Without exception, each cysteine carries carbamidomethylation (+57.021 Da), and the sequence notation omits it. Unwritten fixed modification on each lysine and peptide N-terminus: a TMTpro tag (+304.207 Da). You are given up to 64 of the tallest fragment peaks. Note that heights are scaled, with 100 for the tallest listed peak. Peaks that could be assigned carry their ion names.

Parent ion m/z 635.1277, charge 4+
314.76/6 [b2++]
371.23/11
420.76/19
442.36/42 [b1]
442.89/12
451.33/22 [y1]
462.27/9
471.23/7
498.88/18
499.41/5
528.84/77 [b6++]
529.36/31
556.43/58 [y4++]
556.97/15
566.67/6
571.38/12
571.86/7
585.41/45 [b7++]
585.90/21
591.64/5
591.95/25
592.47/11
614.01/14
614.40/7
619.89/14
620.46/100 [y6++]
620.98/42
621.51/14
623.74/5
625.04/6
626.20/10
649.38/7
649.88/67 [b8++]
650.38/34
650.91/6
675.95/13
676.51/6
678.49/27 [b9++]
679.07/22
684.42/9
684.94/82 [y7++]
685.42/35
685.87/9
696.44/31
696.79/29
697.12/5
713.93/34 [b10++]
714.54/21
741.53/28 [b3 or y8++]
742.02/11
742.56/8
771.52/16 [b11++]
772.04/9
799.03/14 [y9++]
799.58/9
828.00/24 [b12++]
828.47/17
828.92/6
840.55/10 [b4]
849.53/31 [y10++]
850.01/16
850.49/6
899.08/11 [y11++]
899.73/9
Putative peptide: HWLVTDIEGADLKK
Confidence in the match: firm
Mods: only the fixed ones | Elemental formula: C98[13C]21H192N22[15N]6O31 | Theoretical neutral mass: 2536.4835 Da | Precursor error: -0.7 ppm | Protein match: Phosphatidylethanolamine binding protein 4 (PEBP4, F6S0N0) | Residues: 112-125 | Protein's organism: Macaca mulatta | Order not shown by the fragments: none

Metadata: Sample origin: Macaca mulatta. Sample conditions: run type: fraction series; material: seminal fluid; mixed conditions: pre-THC, moderate THC, heavy THC and post-discontinuation samples plus pooled reference. Digestion enzyme: trypsin. Acquisition was done on Orbitrap Fusion. Fragment masses are of low resolution, good to about 0.5 m/z.